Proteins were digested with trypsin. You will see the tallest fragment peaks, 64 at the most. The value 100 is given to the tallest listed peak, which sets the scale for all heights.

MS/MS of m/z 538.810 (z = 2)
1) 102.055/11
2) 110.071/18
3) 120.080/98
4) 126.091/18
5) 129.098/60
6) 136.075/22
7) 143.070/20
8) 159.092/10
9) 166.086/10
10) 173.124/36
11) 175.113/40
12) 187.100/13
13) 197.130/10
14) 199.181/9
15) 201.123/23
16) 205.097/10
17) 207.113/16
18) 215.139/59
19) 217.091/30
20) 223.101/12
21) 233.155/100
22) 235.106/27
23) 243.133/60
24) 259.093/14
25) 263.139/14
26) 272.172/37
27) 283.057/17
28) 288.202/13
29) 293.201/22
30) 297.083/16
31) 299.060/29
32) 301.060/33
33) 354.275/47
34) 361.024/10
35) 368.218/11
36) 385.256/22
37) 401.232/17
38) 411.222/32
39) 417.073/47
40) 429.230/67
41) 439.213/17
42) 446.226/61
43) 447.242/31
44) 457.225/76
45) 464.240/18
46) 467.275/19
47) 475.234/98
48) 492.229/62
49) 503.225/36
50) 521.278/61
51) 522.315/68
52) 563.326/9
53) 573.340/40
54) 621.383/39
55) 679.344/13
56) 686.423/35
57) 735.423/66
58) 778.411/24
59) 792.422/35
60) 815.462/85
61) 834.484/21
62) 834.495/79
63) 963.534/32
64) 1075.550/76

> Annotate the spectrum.
* 102.055 = imm(E)
* 110.071 = imm(H)
* 215.139 = a2
* 243.133 = b2
* 272.172 = y2
* 368.218 = y6^2
* 385.256 = y3
* 522.315 = y4
* 621.383 = y5
* 735.423 = y6
* 834.495 = y7
* 963.534 = y8

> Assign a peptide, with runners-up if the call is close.
LEVNVHLPR
How sure: probable

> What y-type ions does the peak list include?
y2, y3, y4, y5, y6, y7 and y8.

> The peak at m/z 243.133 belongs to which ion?
That's b2 at m/z 243.133, in other words the first 2 residues (LE), charge 1+.

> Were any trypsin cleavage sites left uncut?
Missed sites: 0.